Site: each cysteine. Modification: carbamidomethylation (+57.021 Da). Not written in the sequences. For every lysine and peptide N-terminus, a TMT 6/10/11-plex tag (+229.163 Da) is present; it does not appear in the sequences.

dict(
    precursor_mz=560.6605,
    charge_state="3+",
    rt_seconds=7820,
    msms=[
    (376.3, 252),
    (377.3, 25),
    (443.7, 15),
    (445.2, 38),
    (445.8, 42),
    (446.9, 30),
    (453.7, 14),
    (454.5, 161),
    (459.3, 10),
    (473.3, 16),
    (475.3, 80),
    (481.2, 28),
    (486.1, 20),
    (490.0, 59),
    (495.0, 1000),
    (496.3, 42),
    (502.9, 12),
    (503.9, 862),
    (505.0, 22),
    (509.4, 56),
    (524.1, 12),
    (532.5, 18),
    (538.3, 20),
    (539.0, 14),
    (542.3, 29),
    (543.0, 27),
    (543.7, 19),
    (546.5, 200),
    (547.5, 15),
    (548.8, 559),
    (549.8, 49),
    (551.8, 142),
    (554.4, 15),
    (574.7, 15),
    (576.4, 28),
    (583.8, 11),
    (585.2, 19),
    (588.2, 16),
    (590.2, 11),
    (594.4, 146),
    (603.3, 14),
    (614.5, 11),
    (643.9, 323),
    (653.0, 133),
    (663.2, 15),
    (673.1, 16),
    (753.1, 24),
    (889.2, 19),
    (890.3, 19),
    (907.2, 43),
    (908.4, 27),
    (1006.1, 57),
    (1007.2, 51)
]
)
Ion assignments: y1 (376.3); y1+i (377.3); y2 (475.3); y7-18^2 (495.0); y7^2 (503.9); b7^2 (509.4); y3 (576.4); b9-18^2 (594.4); b10-18^2 (643.9); b10^2 (653.0)
Plausible peptides:
1. EALMTELSTVK 95%
PTMs: only the fixed ones
Calculated mass: 1678.9581 Da
Precursor mass error: +0.9 ppm
Matched intensity: 59%
Bond coverage: 5 of 10
Source protein: Early endosome antigen 1 (EEA1, Q15075)

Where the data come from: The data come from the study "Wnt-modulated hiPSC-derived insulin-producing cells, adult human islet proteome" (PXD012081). Material from Homo sapiens was analysed. The sample: run type: fraction series; material: hiPSC-derived pancreatic endocrine cells and adult pancreatic islets (mixed in TMT pool); extract: basic pH reversed-phase peptide fraction. Digestion enzyme: trypsin. Acquired on Orbitrap Fusion with CID. Fragment masses are of low resolution, good to about 0.5 m/z.